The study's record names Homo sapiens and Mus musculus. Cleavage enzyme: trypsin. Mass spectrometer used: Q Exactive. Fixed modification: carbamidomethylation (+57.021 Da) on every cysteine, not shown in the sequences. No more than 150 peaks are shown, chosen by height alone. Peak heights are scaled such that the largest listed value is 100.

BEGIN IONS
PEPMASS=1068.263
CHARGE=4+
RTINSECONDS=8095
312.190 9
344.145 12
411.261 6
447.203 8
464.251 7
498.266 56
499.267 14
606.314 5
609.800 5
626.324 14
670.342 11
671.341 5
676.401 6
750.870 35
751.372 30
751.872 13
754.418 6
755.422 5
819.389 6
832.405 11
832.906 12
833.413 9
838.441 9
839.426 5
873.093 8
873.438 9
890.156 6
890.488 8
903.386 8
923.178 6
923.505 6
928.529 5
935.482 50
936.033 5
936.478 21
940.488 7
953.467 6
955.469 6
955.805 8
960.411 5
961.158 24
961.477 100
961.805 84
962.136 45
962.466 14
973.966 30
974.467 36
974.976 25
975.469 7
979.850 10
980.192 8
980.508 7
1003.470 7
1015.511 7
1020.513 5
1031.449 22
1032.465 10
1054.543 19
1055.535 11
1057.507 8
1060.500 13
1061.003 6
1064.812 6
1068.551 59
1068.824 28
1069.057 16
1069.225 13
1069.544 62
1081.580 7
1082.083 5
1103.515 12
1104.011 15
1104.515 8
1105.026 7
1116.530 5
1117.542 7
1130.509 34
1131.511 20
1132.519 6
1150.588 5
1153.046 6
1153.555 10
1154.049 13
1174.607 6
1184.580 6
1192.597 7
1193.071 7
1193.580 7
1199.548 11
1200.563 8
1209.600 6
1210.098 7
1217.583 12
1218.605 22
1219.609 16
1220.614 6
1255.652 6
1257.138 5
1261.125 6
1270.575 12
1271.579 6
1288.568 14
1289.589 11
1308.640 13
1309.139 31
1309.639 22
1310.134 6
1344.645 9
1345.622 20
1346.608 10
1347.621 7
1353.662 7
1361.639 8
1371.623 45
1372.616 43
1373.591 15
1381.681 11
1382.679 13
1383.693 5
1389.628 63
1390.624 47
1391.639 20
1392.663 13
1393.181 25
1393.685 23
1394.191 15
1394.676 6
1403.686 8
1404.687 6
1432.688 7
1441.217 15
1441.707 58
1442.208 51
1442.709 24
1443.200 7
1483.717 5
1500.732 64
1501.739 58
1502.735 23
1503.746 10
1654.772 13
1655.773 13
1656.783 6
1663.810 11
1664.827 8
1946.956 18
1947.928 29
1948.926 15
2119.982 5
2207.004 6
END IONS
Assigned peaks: 498.266 y4; 626.324 y5 +Q; 754.418 y6 +K; 940.488 y7 +W; 1054.543 y8 +N; 1217.583 y9 +Y; 1403.686 y10 +W; 1500.732 y11 +P; 750.870 y11²⁺; 1663.810 y12 +Y; 832.405 y12²⁺; 1946.956 y14 +PW; 973.966 y14²⁺; 1103.515 y17²⁺ +SGD; 1153.046 y18²⁺ +V; 1209.600 y19²⁺ +L; 1308.640 y21²⁺ +PT; 1392.663 y23²⁺ +PA; 1441.217 y24²⁺ +P; 961.158 y24³⁺; 344.145 b3 +DLD; 903.386 b8; 960.411 b9 +G; 1031.449 b10 +A; 1130.509 b11 +V; 1288.568 b13 +SA; 1389.628 b14 +T; 1654.772 b17 +PPA; 1483.717 y11-NH3; 1432.688 y24-NH3²⁺; 1199.548 b12-H2O; 1270.575 b13-H2O; 1371.623 b14-H2O; 1947.928 b20-H2O; 1153.555 b24-H2O²⁺; 1361.639 a14; 312.190 internal PTL; 411.261 internal PTLV; 447.203 internal PWY; 464.251 internal PPAPT; 499.267 y4 M+1; 751.372 y11²⁺ M+1; 751.872 y11²⁺ M+2; 755.422 y6 M+1; 832.906 y12²⁺ M+1; 833.413 y12²⁺ M+2; 974.467 y14²⁺ M+1; 974.976 y14²⁺ M+2; 975.469 y14²⁺ M+3; 1104.011 y17²⁺ M+1; 1104.515 y17²⁺ M+2; 1131.511 b11 M+1; 1132.519 b11 M+2; 1154.049 b24-H2O²⁺ M+1; 1210.098 y19²⁺ M+1; 1271.579 b13-H2O M+1; 1309.139 y21²⁺ M+1; 1309.639 y21²⁺ M+2; 1310.134 y21²⁺ M+3; 1372.616 b14-H2O M+1; 1390.624 b14 M+1; 1391.639 b14 M+2; 1404.687 y10 M+1; 1501.739 y11 M+1; 1502.735 y11 M+2; 1503.746 y11 M+3; 1655.773 b17 M+1; 1656.783 b17 M+2; 1664.827 y12 M+1; 1948.926 b20-H2O M+1
Assignment: DLDFSTSHGAVSATPPAPTLVSGDPWYPWYNWKQPPER
Estimated probability: 99%
Competing matches: none close
Molecular formula: C198H277N49O58
Monoisotopic mass: 4269.0232 Da
Share of listed intensity explained: 51%
Bonds covered: 22 of 37
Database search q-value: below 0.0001
Organism: Homo sapiens
Precursor neutral mass: 4269.023 Da
Order not shown by the fragments: D1-D3, F4-H8, S12-A13, P16-A17, P18-T19, S22-D24, P25-W26, P35-R38